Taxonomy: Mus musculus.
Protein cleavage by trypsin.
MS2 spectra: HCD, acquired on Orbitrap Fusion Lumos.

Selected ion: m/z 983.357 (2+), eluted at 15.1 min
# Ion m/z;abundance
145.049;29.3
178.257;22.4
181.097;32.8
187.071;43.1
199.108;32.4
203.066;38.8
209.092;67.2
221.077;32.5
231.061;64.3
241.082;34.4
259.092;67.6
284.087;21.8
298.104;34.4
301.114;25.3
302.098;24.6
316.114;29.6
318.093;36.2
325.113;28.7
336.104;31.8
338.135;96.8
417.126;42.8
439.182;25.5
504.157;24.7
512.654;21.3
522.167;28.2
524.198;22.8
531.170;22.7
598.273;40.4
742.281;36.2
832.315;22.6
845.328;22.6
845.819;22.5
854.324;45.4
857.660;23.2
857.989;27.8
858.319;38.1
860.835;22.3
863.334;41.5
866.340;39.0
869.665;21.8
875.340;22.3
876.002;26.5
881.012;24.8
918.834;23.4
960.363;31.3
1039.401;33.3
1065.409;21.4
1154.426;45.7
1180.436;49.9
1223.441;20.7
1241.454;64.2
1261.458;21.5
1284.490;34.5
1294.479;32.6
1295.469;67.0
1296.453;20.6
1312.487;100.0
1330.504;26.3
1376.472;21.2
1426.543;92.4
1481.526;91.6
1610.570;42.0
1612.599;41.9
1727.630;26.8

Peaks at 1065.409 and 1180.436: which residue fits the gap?
A residue mass of 115.027, that of aspartate (D), matches the observed gap of 115.027.

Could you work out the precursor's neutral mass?
The value is 1964.699 Da, the product of (m/z − 1.00728) and 2.

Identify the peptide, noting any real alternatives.
EPEEGEDDRDSANGEDDS
Confidence: 0.99

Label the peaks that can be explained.
b12-H2O 1312.487, b3-H2O 338.135, b13-H2O 1426.543, y14 1481.526, internal EE 259.092, b2-H2O 209.092, y12 1295.469, internal DD 231.061, b11-H2O 1241.454, y11 1180.436, b10-H2O 1154.426, internal EG 187.071, internal GEDD 417.126, y15 1610.570, b15-H2O 1612.599, y2-H2O 203.066, b14-H2O++ 742.281, y3-H2O 318.093, internal EEG-H2O 298.104, internal EE-H2O 241.082, b9-H2O 1039.401, y2 221.077, a2 199.108, y3 336.104, internal EEG 316.114, y5 522.167, b16-H2O 1727.630, b12 1330.504, internal NGE 301.114, y5-H2O 504.157, internal GED 302.098, y17++ 918.834, b5-H2O 524.198, internal GED-H2O 284.087, y10 1065.409

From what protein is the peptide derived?
Heterogeneous nuclear ribonucleoproteins C1/C2 (Hnrnpc, Q9Z204), residues 296 to 313.

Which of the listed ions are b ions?
b12.

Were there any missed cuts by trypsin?
1 altogether: after R9.

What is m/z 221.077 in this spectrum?
m/z 221.077 = y2; the last 2 residues (DS), charge 1+.